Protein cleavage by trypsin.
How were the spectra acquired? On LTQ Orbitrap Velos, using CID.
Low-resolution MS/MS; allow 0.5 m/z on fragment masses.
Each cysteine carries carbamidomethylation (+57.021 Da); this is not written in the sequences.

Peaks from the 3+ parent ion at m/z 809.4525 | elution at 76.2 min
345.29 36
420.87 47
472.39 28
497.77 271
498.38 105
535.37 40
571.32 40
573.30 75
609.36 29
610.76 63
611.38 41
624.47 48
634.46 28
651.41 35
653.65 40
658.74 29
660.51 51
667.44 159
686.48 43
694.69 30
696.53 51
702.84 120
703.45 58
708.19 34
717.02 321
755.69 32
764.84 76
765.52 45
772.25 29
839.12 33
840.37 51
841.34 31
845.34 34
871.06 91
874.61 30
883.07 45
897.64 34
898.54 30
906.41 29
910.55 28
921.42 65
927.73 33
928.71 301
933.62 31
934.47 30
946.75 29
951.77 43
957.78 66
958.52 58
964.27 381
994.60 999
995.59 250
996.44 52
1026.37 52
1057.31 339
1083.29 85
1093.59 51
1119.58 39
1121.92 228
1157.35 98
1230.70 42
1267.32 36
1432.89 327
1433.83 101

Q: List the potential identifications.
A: {"IAEWADIVNAHLVPGPGIIDGLR": "99%"}

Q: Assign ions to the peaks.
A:
mz,ion
345.29,y3+
497.77,y10++
571.32,b5+
573.30,y5+
610.76,b11++
667.44,b12++
717.02,b13++
840.37,y8+
841.34,y8+ isotope
871.06,b17++ or y17++
897.64,y9+
927.73,b18++
928.71,y18++
964.27,y19++
994.60,y10+
995.59,y10+ isotope
1057.31,y20++
1083.29,b10+
1093.59,y11+
1121.92,y21++
1157.35,y22++
1432.89,b13+
1433.83,b13+ isotope

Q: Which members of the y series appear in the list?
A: y3, y5, y8, y9, y10, y11, y18, y19, y20, y21 and y22.

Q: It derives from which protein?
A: Uridine 5'-monophosphate synthase (OPRT-OMPDC, Q5H7T3), residues 322 to 344.

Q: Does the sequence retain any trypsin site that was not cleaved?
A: None.